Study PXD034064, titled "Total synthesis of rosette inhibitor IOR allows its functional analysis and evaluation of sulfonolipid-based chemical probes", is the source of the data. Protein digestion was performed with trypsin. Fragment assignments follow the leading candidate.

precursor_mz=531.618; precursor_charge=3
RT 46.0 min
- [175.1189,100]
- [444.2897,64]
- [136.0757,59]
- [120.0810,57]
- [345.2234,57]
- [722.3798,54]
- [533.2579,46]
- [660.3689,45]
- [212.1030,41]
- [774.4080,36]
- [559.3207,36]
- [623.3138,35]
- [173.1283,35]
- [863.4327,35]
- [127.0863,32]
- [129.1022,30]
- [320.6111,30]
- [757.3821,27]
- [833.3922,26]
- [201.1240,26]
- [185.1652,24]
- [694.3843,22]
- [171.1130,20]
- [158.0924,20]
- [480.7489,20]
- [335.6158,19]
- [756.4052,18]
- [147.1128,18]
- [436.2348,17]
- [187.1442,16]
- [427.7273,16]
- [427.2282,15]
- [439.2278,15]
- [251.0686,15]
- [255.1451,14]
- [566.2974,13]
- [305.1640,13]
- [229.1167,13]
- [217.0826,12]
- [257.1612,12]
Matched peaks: {"175.12": "y1", "345.22": "y3", "444.29": "y4", "559.32": "y5", "660.37": "y6", "774.41": "y7", "436.23": "y8^2+", "201.12": "b2", "566.30": "b5", "623.31": "b6", "722.38": "b7", "158.09": "y1-NH3", "257.16": "y2-NH3", "756.41": "y7-H2O", "757.38": "y7-NH3", "427.23": "y8-H2O^2+", "427.73": "y8-NH3^2+", "173.13": "a2", "694.38": "a7", "171.11": "int VA", "212.10": "int PN", "217.08": "int SE"}
Best hit: LSEHVGVPNTDVAVR - confident
PTMs: none; Elemental formula: C68H113N21O23; Matched intensity: 60%; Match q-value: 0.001; Protein match: pyruvate, water dikinase (PTSG_07828, F2UGG1); Location: 117-131; Organism: Salpingoeca rosetta; Order not fixed by the main ion series: L1-S2, E3-V5, A13-V14